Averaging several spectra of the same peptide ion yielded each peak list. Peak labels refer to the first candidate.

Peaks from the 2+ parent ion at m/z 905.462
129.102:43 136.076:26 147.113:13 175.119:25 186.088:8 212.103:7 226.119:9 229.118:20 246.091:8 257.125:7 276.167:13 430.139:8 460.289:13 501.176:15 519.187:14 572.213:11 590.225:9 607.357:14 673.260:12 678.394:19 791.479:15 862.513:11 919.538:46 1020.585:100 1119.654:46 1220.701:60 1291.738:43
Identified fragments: 175.119 y1, 276.167 y2, 460.289 y4, 607.357 y5, 678.394 y6, 791.479 y7, 862.513 y8, 919.538 y9, 1020.585 y10, 1119.654 y11, 1220.701 y12, 1291.738 y13, 519.187 b6, 590.225 b7, 430.139 b5-18, 501.176 b6-18, 572.213 b7-18, 673.260 b8-18, 186.088 internal GGA, 246.091 internal MGG, 257.125 internal GGAA
Top hit: SDMGGAATVTGALAFAITR (prob. 99%)
Chemical formula: C77H128N22O26S
Monoisotopic mass: 1808.9091 Da
Share of listed intensity explained: 81%
Bonds covered: 12 of 18

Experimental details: The sample under study is from Escherichia coli. Spectra were acquired by HCD fragmentation.